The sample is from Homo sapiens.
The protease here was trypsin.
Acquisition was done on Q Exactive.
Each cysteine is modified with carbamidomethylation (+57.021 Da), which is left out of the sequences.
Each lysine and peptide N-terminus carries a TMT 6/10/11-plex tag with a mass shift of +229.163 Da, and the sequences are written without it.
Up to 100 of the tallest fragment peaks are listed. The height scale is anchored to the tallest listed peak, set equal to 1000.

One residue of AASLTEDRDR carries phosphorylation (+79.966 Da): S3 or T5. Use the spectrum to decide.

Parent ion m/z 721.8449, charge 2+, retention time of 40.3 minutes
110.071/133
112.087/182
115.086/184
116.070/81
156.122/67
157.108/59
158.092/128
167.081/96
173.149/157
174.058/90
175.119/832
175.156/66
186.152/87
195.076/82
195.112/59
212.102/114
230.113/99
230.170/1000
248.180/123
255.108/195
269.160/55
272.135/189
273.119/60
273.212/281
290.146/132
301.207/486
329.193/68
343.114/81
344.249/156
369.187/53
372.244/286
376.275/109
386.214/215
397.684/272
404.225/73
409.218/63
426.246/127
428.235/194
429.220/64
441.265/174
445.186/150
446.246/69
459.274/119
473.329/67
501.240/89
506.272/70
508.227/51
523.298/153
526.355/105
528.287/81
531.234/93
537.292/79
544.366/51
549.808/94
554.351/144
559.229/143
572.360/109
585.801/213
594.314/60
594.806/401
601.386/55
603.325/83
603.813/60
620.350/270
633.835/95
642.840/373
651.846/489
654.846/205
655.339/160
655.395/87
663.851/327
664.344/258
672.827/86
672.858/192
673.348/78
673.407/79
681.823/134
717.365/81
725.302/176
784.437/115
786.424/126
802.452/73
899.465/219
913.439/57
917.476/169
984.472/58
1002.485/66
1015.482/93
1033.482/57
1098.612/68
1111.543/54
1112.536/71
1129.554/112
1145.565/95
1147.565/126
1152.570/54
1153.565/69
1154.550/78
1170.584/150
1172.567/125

AASLT[Phospho]EDRDR, with T5 as the site. The modification must be on T5, not on S3, to fit b3 at 459.274 and b4 at 572.360.

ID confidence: good, 95%
Annotation:
ion	m/z
y1	175.119
y2	290.146
y3	446.246
b1	301.207
b2	372.244
b3	459.274
b4	572.360
y1-H2O	157.108
y1-NH3	158.092
y2-H2O	272.135
y2-NH3	273.119
y3-H2O	428.235
y3-NH3	429.220
b3-H2O	441.265
b4-H2O	554.351
b5-H3PO4	655.395
b6-H3PO4	784.437
b7-H3PO4	899.465
b8-H3PO4 2+	528.287
b9-H3PO4	1170.584
b9-H3PO4 2+	585.801
a1	273.212
a2	344.249
a4	544.366
p-H3PO4 2+	672.858
Imm-R-NH3	112.087
whole tag	230.170